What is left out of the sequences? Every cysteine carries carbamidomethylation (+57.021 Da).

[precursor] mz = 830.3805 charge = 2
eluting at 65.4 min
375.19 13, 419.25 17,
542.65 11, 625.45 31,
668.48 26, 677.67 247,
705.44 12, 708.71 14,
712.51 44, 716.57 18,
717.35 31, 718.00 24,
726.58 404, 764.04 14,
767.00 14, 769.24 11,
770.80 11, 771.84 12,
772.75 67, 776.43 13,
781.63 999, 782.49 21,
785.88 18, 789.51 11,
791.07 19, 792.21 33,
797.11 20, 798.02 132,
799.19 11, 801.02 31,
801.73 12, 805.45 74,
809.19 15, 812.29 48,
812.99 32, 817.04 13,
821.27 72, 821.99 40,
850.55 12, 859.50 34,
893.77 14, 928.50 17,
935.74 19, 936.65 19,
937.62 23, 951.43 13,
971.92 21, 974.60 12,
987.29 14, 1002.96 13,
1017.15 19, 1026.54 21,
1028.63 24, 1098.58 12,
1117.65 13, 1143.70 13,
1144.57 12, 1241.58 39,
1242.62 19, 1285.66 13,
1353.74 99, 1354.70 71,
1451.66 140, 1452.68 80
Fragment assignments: 625.45 y(5), 712.51 y(6) +S, 859.50 y(7) +F, 1026.54 y(8) +S(ph), 1241.58 y(10) +SQ, 1451.66 y(12) +PL, 726.58 y(12)++, 928.50 y(8)-H3PO4, 1353.74 y(12)-H3PO4, 717.35 y(12)-H2O++, 850.55 b(8)-H3PO4, 937.62 b(9)-H3PO4, 677.67 y(12)-H3PO4++ or y(11)++, 781.63 p-H3PO4++, 1242.62 y(10) iso1, 1452.68 y(12) iso1
Best candidate: AHPLSQS(ph)FSSYSIR (0.85); AHPLS(ph)QSFSSYSIR (0.10)
Modified residues: phosphorylation on S7 | Formula: C70H107N20O25P | Monoisotopic mass: 1658.7454 Da | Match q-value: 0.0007

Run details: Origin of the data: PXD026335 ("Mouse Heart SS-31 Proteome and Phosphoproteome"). Origin (species): Mus musculus. Experimental condition: material: heart; extract: phosphopeptide enrichment (Fe-IMAC); method: LTQ Orbitrap Velos, CID ion trap MS/MS. The peptides result from digestion with trypsin. Fragmentation was carried out by CID. Expect fragment mass errors of up to 0.5 m/z.